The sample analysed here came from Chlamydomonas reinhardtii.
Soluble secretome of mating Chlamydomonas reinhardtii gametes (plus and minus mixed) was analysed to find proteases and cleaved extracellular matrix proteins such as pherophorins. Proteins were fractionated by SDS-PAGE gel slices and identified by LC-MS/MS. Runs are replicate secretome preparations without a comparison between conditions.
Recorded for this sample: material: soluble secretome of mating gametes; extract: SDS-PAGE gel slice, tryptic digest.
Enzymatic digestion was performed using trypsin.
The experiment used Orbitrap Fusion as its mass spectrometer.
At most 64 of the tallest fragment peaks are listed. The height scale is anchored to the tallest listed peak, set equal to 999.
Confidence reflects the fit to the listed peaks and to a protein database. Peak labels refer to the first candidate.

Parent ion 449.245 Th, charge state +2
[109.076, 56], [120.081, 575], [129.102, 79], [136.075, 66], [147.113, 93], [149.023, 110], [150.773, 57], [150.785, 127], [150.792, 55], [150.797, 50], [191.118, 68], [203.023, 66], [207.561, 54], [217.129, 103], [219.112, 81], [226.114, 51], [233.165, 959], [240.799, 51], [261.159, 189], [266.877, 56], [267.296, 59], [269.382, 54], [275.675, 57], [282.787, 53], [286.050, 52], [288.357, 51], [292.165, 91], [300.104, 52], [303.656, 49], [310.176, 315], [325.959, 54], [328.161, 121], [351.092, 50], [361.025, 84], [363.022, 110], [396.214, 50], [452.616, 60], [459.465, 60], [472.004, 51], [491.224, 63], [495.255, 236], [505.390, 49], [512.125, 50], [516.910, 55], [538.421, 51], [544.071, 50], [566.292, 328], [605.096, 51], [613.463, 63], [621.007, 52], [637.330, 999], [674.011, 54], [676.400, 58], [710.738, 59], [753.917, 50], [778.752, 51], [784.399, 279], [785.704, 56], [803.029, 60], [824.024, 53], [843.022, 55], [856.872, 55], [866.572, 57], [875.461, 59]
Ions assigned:
147.113: y1 +K
310.176: y2 +Y
495.255: y4 +GQ
566.292: y5 +A
637.330: y6 +A
784.399: y7 +F
261.159: b2 +LF
129.102: y1-18
292.165: y2-18
233.165: a2
191.118: internal FA-28
219.112: internal FA
328.161: internal AAGQ
120.081: Imm-F
136.075: Imm-Y
Possible peptides: {"LFAAGQYK": "near certain"}
Elemental formula: C43H64N10O11
Intensity explained: 60%
Bond coverage: 6 of 7
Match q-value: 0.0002
Source protein: Clathrin heavy chain (CHLRE_02g101400v5, A0A2K3E2B8)
Position in protein: 381-388
Precursor neutral mass: 896.475 Da
Residues the ladder does not order: G5-Q6